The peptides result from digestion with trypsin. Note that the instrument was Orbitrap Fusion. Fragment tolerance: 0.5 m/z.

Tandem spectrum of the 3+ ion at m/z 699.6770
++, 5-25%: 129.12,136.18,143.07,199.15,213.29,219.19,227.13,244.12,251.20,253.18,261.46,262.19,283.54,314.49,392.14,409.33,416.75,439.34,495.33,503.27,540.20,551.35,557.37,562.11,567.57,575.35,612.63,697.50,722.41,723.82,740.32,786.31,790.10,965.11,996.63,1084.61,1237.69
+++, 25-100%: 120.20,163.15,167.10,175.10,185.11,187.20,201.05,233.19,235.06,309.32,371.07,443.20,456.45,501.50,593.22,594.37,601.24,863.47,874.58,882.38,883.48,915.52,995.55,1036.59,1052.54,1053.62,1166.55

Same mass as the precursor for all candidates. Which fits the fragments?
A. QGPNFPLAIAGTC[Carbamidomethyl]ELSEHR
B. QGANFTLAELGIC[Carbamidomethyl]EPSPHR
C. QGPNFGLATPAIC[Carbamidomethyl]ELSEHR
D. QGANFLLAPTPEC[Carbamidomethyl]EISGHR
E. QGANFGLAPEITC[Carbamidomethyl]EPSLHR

Best fit: B
Count the b and y ions that match: 2 for A, 11 for B, 4 for C, 8 for D and 6 for E.

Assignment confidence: firm, 99%
Peak assignments:
593.22 y5
882.38 y7
175.10 y1
1052.54 y9
995.55 y8
120.20 immonium F
371.07 b4
601.24 b6-H2O
409.33 y3
740.32 y13++
392.14 y3-NH3
722.41 y6
786.31 b8-NH3
996.63 y8 isotope